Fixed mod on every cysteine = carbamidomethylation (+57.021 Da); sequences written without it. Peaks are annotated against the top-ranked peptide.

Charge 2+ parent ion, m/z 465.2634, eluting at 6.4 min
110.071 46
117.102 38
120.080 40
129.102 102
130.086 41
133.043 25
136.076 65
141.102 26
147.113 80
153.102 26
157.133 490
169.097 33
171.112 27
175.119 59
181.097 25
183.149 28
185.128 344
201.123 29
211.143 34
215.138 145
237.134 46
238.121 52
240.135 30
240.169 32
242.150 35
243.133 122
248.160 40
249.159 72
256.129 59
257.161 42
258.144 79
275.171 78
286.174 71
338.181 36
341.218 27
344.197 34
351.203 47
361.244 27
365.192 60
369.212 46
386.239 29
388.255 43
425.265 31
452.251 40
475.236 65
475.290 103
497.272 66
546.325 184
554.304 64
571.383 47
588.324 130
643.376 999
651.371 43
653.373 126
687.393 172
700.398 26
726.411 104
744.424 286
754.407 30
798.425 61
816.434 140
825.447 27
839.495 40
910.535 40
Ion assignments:
175.119  y1 +R
338.181  y2 +Y
475.236  y3 +H
588.324  y4 +L
687.393  y5 +V
344.197  y5++
816.434  y6 +E
243.133  b2 +LE
798.425  y6-H2O
215.138  a2
110.071  imm. H
136.076  imm. Y
Potential peptides:
#1 LEVLHYR [near certain]
PTMs: none
Elemental formula: C43H68N12O11
Calculated monoisotopic mass: 928.5131 Da
Precursor error: -0.9 ppm
Backbone bonds with an ion: 6 of 6
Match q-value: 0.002
Precursor neutral mass: 928.512 Da

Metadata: Peptides were generated by digestion with trypsin. Instrument of acquisition: Orbitrap Fusion Lumos.